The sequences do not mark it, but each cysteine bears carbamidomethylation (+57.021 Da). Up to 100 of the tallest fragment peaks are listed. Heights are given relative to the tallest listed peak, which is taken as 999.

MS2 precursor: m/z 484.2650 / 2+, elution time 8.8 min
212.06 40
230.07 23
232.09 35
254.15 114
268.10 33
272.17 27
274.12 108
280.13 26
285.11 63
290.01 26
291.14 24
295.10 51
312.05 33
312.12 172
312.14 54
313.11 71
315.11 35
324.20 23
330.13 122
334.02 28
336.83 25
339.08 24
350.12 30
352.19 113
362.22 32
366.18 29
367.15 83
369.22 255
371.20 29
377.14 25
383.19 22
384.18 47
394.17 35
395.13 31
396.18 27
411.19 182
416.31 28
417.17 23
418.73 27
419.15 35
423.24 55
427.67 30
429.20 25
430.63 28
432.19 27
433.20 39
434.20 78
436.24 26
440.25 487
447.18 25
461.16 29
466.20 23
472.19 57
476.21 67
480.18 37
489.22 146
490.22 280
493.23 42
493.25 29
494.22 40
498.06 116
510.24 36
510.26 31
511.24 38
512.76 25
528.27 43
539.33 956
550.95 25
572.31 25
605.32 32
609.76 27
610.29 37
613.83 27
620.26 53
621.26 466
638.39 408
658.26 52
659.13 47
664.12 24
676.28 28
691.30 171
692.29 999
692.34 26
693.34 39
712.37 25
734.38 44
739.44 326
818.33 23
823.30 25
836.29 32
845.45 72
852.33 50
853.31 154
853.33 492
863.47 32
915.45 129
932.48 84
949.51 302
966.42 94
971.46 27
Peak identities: b2-NH3 = 212.06 | y2 = 272.17 | b3-H2O = 312.12 | b3-NH3 = 313.11 | b3 = 330.13 | y3-NH3 = 352.19 | y3 = 369.22 | b4-H2O = 411.19 | y8-NH3++ = 418.73 | b4 = 429.20 | y4 = 440.25 | b5-H2O = 510.26 | b5-NH3 = 511.24 | b5 = 528.27 | y5 = 539.33 | y6 = 638.39 | y7 = 739.44
Top hit: NNTVVAPPR
Assignment confidence: almost certain
PTMs: none; Formula: C41H70N14O13; Calculated monoisotopic mass: 966.5247 Da; Error: -9.5 ppm; Order not shown by the fragments: P8-R9

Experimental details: Enzyme: trypsin.